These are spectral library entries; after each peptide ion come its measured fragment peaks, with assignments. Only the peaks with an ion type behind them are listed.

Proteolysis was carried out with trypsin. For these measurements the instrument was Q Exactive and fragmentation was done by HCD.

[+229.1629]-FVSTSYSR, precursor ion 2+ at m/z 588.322
112.088	0.17 Imm-R-NH3;
120.082	0.11 Imm-F;
136.077	0.79 Imm-Y;
157.110	0.04 y1-H2O;
158.094	0.30 y1-NH3;
175.121	0.66 y1;
223.110	0.10 SY-CO internal;
230.172	1.00 whole tag;
245.127	0.30 y2-NH3;
251.105	0.09 SY internal;
262.153	0.10 y2;
349.247	0.27 a1;
377.242	0.49 b1;
408.192	0.11 y3-NH3;
425.218	0.05 y3;
448.316	0.10 a2;
476.311	0.25 b2;
495.223	0.04 y4-NH3;
512.251	0.07 y4;
545.334	0.05 b3-H2O;
563.345	0.20 b3;
579.316	0.16 p-H2O 2+;
613.299	0.07 y5;
636.399	0.05 a4;
646.382	0.13 b4-H2O;
664.393	0.20 b4;
683.306	0.05 y6-NH3;
700.332	0.20 y6;
723.430	0.09 a5;
733.414	0.24 b5-H2O;
751.425	0.34 b5;
781.389	0.03 y7-H2O;
799.401	0.26 y7;
886.496	0.09 a6;
896.479	0.07 b6-H2O;
914.494	0.07 b6
Confidence: 99%

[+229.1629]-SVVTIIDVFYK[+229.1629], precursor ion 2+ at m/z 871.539
120.082	0.26 Imm-F;
230.173	1.00 whole tag;
317.205	0.61 b1;
376.279	0.59 y1;
416.274	0.42 b2;
515.346	0.35 b3;
539.346	0.29 y2;
616.392	0.55 b4;
686.415	0.34 y3;
785.481	0.44 y4;
957.589	0.46 b7
Confidence: 99%

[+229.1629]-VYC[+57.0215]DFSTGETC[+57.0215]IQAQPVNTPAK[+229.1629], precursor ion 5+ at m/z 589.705
101.072	0.16 Imm-Q;
120.082	1.00 Imm-F;
133.044	0.21 Imm-C(cam);
136.077	0.22 Imm-Y;
159.078	0.07 TG internal;
169.135	0.32 PV-CO internal;
187.073	0.06 GE internal;
197.130	0.15 PV internal;
200.105	0.11 QA internal;
216.100	0.06 NT internal;
230.172	0.35 whole tag;
235.110	0.05 FS internal;
242.153	0.07 IQ internal;
262.088	0.06 TC[+57.0215] internal;
270.111	0.05 TGE-H2O internal;
272.689	0.28 y3 2+;
288.122	0.09 TGE internal;
301.246	0.10 a1;
311.174	0.11 PVN internal;
328.165	0.09 QAQ internal;
329.242	0.28 b1;
371.230	0.07 y5-H2O 2+;
376.279	0.66 y1;
412.224	0.06 PVNT internal;
447.317	0.45 y2;
469.292	0.08 y7-H2O 2+;
492.307	0.26 b2;
533.322	0.05 y8-H2O 2+;
544.371	0.84 y3;
645.418	0.09 y4;
652.338	0.11 b3;
741.453	0.11 y5-H2O;
742.443	0.05 y5-NH3;
759.463	0.14 y5;
767.367	0.93 b4;
886.438	0.05 a5;
914.437	0.21 b5;
937.574	0.05 y7-H2O;
955.580	0.05 y7;
983.455	0.06 b6-H2O;
1001.473	0.06 b6
Confidence: 99%

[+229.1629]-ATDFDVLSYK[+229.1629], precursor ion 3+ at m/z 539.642
120.082	0.35 Imm-F;
136.077	0.20 Imm-Y;
173.130	0.10 LS-CO internal;
183.115	0.03 LS-H2O internal;
201.126	0.05 LS internal;
230.172	0.46 whole tag;
263.105	0.03 DF internal;
273.215	0.05 a1;
301.211	0.18 b1;
376.279	0.63 y1;
517.287	0.33 b3;
626.377	0.40 y3;
664.358	0.08 b4;
739.458	0.07 y4;
779.385	1.00 b5;
850.457	0.04 a6;
878.455	0.16 b6
Confidence: 99%

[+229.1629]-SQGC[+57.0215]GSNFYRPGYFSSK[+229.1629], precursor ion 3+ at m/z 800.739
112.088	0.06 Imm-R-NH3;
120.082	0.25 Imm-F;
136.077	0.20 Imm-Y;
155.083	0.14 PG internal;
230.172	1.00 whole tag;
289.210	0.05 a1;
317.206	0.19 b1;
318.148	0.07 PGY internal;
376.280	0.14 y1;
417.270	0.06 a2;
445.265	0.15 b2;
463.312	0.09 y2;
502.288	0.06 b3;
507.784	0.05 y7 2+;
550.345	0.15 y3;
634.325	0.07 a4;
662.322	0.11 b4;
693.831	0.11 b10 2+;
697.413	0.16 y4;
719.341	0.13 b5;
795.066	0.13 p-NH3 3+;
869.947	0.06 y13 2+;
920.419	0.23 b7;
978.472	0.18 y15 2+;
1014.554	0.46 y7;
1039.490	0.05 a8;
1042.497	0.05 y16 2+;
1067.486	0.15 b8;
1369.629	0.05 b10-NH3
Confidence: 99%